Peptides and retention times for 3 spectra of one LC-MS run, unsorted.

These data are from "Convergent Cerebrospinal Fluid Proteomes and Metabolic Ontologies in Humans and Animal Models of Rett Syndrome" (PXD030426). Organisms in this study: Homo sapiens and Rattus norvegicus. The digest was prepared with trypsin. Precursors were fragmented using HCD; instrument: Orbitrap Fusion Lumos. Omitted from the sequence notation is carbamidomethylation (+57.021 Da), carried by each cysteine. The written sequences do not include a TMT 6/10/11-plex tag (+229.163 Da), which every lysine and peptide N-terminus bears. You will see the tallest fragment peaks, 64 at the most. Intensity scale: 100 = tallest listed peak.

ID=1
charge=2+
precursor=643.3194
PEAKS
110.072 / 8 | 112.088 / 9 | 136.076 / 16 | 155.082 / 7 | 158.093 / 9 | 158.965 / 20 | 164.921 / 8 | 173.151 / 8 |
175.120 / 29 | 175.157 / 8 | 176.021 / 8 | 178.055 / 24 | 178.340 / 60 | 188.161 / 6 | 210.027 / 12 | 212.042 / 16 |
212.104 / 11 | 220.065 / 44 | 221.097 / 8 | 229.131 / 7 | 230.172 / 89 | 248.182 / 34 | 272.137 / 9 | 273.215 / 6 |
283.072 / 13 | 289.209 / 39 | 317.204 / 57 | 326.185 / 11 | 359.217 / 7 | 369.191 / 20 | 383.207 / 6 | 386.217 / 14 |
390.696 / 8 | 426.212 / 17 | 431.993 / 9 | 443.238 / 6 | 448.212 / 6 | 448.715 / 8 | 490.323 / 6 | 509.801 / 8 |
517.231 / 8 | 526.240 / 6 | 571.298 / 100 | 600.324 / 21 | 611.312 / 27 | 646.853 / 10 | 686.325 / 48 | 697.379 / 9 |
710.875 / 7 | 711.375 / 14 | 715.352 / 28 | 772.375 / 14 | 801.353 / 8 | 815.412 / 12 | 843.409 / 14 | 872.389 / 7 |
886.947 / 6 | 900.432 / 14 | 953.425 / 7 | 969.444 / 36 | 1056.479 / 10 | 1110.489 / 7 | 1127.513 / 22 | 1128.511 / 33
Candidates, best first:
* SPADDGAGPGGR	99%
Matched peaks:
- 112.088: immonium R-NH3
- 155.082: int. GP
- 158.093: y1-NH3
- 175.120: y1
- 212.104: int. GPG
- 230.172: cleaved tag
- 272.137: y3-NH3
- 289.209: a1
- 317.204: b1
- 369.191: y4-NH3
- 386.217: y4
- 426.212: y5-NH3
- 443.238: y5
- 571.298: y7
- 600.324: b4
- 686.325: y8
- 715.352: b5
- 772.375: b6
- 801.353: y9
- 815.412: a7
- 843.409: b7
- 872.389: y10
- 900.432: b8
- 969.444: y11
Recorded at 21.3 min

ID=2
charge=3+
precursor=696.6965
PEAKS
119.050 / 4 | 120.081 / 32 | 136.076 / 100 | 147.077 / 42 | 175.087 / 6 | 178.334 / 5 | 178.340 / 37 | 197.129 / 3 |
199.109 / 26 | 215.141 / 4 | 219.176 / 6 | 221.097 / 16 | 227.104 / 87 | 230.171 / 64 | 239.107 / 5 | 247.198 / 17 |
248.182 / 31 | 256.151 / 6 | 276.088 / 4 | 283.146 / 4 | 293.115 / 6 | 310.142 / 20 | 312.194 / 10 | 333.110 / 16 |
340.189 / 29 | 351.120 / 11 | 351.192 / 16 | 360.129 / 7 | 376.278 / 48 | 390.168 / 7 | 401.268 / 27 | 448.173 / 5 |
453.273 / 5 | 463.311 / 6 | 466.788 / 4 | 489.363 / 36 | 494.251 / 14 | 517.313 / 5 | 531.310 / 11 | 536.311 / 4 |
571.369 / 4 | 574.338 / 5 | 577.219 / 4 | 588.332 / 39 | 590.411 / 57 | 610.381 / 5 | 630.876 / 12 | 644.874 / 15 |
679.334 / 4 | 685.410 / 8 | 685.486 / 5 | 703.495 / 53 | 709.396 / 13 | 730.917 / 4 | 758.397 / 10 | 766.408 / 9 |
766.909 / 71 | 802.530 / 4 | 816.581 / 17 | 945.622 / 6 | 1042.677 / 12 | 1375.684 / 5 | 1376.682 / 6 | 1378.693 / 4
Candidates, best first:
* VKDMENLEDVFYQ	99%
Matched peaks:
- 120.081: immonium F
- 136.076: immonium Y
- 147.077: y1
- 230.171: cleaved tag
- 293.115: y2-NH3
- 310.142: y2
- 401.268: b3^2
- 466.788: b4^2
- 531.310: b5^2
- 588.332: b6^2
- 644.874: b7^2
- 709.396: b8^2
- 758.397: b9-NH3^2
- 766.909: b9^2
Recorded at 95.8 min

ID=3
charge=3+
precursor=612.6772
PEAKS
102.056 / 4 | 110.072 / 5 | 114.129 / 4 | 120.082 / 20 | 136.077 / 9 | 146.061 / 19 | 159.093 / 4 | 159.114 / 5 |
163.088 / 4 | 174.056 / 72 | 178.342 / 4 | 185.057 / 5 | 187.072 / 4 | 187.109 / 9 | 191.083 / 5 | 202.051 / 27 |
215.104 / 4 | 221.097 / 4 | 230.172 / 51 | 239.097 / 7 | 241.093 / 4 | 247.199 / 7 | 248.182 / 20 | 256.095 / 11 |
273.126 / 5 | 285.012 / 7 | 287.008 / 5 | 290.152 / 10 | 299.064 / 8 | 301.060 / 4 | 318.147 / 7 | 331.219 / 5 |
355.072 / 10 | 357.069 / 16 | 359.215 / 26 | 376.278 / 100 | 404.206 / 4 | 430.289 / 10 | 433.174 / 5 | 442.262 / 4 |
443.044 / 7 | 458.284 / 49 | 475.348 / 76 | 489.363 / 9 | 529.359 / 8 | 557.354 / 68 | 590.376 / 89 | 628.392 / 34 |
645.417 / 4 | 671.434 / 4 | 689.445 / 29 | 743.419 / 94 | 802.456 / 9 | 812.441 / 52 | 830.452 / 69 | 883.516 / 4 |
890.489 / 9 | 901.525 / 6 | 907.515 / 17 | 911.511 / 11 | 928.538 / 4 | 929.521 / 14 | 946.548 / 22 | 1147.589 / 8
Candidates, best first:
* EVVADSVW(diox)VDVK	90%
Matched peaks:
- 102.056: immonium E
- 159.093: immonium W
- 159.114: int. SV-CO
- 187.072: int. AD
- 187.109: int. SV
- 215.104: int. VD
- 230.172: cleaved tag
- 290.152: int. VW(diox)-CO
- 318.147: int. VW(diox)
- 331.219: a1
- 359.215: b1
- 376.278: y1
- 430.289: a2
- 433.174: int. W(diox)VD
- 458.284: b2
- 475.348: y2
- 529.359: a3
- 557.354: b3
- 590.376: y3
- 628.392: b4
- 671.434: y4-H2O
- 689.445: y4
- 743.419: b5
- 802.456: a6
- 812.441: b6-H2O
- 830.452: b6
- 890.489: y5-NH3
- 901.525: a7
- 907.515: y5
- 911.511: b7-H2O
- 929.521: b7
- 1147.589: b8
Recorded at 77.2 min